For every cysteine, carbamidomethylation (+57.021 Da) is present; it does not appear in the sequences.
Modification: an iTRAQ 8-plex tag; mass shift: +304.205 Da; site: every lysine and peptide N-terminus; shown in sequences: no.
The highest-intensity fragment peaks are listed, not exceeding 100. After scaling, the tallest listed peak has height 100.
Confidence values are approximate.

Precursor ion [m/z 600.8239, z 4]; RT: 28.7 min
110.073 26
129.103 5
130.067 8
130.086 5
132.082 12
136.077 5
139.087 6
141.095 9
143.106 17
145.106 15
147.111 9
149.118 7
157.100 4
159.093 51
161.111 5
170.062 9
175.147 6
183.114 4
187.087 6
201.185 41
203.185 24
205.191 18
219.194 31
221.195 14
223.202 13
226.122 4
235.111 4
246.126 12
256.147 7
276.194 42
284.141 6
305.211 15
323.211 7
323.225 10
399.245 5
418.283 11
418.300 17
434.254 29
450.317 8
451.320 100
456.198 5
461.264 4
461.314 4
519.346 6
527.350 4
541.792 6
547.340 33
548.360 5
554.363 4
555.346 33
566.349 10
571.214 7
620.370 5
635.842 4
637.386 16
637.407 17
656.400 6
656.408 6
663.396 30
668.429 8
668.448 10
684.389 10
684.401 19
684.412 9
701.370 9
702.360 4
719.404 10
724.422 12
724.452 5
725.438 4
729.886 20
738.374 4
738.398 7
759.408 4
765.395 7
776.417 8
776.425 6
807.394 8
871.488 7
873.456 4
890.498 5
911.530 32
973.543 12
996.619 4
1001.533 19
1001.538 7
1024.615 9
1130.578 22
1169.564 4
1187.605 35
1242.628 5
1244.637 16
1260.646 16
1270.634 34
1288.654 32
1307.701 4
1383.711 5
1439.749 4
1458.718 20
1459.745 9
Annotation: y1 at 451.320, y2 at 637.407, y3 at 724.422, y4 at 871.488, b1 at 461.314, b3 at 719.404, b4 at 776.417, b5 at 873.456, b6 at 1001.533, b7 at 1130.578, b8 at 1187.605, b9 at 1288.654, b10(2+) at 701.370, b11(2+) at 729.886, b12(2+) at 765.395, y2-17 at 620.370, b3-17 at 702.360, b4-17 at 759.408, b8-18 at 1169.564, b9-18 at 1270.634, b10-18 at 1383.711, a6 at 973.543, a9 at 1260.646, immonium W at 159.093, whole tag at 305.211
Call: REEGPQEGTLGAFSWK
Chance of being right: 0.99
Chemical formula: C93[13C]14H166N28[15N]2O32
Intensity explained: 35%
Protein match: Laminin G domain-containing protein (CSPG4, A0ABI7YH04)
Organism: Felis catus
Observed mass: 2399.266 Da

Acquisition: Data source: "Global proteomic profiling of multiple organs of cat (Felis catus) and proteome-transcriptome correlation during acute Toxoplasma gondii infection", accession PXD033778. The sample material stems from Felis catus. The sample: time: 7 days post-infection. Proteolysis: trypsin. Spectra from TripleTOF 5600.